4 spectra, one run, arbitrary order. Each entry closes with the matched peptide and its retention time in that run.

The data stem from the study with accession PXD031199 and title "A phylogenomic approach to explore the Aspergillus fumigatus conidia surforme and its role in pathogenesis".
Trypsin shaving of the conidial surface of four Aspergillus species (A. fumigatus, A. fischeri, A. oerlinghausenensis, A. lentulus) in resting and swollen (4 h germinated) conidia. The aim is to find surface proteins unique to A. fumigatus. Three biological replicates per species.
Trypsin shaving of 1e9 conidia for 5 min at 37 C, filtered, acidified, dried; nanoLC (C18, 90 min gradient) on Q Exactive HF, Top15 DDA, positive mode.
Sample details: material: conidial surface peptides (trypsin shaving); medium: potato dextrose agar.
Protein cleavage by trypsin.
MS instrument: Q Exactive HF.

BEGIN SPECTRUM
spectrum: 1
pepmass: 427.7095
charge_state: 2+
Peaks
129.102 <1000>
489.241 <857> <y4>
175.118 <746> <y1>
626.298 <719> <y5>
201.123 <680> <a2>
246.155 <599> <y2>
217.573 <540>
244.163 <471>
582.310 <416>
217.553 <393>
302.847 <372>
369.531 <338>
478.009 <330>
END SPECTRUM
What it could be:
#1 DIHNEAR: 0.98
Elution time: 20.7 minutes

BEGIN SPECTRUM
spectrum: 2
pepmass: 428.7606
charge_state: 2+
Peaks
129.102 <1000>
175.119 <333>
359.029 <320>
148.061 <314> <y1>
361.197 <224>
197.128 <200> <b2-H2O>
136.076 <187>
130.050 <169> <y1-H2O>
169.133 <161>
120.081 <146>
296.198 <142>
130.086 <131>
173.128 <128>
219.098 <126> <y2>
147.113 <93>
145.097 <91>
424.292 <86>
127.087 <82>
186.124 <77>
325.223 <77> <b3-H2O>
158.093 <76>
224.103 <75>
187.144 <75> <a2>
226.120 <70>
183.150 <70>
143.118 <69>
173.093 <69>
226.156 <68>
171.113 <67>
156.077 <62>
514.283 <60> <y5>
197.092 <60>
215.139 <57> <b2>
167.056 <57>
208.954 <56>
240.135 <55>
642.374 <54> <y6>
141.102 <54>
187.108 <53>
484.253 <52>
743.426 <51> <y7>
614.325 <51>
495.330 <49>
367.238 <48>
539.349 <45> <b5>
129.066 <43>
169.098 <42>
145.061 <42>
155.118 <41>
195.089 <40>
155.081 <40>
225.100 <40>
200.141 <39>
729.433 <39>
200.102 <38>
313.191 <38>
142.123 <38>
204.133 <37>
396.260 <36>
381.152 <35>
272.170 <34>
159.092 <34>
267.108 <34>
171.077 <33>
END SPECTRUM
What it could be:
#1 LTKPVVAE: 0.99
Elution time: 29.1 minutes

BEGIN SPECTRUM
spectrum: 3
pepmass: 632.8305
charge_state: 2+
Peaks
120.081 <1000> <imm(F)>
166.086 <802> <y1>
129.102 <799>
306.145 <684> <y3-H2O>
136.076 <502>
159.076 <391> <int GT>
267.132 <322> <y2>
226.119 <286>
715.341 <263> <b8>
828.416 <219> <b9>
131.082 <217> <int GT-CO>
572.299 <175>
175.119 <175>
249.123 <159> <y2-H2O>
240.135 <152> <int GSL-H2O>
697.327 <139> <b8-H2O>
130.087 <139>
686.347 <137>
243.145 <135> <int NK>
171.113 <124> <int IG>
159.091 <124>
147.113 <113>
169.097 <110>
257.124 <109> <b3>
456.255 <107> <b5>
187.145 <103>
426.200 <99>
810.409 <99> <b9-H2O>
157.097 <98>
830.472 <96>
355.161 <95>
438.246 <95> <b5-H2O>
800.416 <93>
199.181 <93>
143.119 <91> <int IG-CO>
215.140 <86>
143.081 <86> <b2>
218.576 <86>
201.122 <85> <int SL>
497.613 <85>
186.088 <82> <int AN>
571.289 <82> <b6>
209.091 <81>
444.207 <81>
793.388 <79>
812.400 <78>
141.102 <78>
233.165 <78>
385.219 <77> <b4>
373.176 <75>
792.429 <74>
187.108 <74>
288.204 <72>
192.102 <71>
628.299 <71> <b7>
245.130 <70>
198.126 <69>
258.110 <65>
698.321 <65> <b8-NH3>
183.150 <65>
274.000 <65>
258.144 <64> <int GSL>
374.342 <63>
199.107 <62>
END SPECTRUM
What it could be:
#1 AANKADGSLIGTF: 0.99
Elution time: 51.0 minutes

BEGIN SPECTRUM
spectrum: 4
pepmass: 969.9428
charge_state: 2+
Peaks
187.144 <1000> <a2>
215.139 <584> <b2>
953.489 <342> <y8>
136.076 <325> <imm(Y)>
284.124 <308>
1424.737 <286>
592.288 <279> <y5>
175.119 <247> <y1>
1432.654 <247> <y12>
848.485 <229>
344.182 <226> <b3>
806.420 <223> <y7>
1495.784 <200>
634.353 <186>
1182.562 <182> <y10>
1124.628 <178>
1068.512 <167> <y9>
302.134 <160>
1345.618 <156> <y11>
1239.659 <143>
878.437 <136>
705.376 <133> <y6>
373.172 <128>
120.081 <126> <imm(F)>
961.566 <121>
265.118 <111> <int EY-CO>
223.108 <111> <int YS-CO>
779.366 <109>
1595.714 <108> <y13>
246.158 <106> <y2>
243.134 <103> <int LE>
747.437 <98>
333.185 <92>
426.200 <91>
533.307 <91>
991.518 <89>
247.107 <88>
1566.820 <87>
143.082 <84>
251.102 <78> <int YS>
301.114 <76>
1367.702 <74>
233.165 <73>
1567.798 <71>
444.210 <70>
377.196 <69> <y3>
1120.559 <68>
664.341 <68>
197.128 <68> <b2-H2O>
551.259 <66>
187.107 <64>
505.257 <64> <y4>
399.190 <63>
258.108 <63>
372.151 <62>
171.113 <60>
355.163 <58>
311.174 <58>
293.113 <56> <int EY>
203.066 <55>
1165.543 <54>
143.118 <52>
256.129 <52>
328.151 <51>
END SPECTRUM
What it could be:
#1 TLEYSYNDFTISQMAR: 0.90
Elution time: 54.8 minutes